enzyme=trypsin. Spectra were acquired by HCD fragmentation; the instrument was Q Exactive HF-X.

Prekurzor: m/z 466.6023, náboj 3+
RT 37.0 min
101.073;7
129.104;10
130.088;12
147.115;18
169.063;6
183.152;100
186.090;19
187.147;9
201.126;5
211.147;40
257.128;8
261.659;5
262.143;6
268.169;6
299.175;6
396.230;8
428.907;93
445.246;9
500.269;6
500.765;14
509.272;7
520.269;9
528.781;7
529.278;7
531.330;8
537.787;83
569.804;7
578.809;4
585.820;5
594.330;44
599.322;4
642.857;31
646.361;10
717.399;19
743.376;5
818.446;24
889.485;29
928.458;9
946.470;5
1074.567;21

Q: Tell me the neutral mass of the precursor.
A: 1396.785 Da [(m/z − 1.00728) × 3].

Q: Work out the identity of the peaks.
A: 147.115 -> y1 | 262.143 -> y2 | 531.330 -> y4 | 646.361 -> y5 | 717.399 -> y6 | 818.446 -> y7 | 889.485 -> y8 | 445.246 -> y8²⁺ | 509.272 -> y9²⁺ | 1074.567 -> y10 | 537.787 -> y10²⁺ | 594.330 -> y11²⁺ | 642.857 -> y12²⁺ | 428.907 -> y12³⁺ | 211.147 -> b2 | 129.104 -> y1-H2O | 130.088 -> y1-NH3 | 500.269 -> y9-H2O²⁺ | 500.765 -> y9-NH3²⁺ | 528.781 -> y10-H2O²⁺ | 529.278 -> y10-NH3²⁺ | 585.820 -> y11-NH3²⁺ | 183.152 -> a2 | 186.090 -> internal-GQ | 257.128 -> internal-GQA | 268.169 -> internal-PIG | 299.175 -> internal-IGQ | 396.230 -> internal-PIGQ | 101.073 -> Imm-Q

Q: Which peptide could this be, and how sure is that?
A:
1) LPIGQATADRIDK - 99%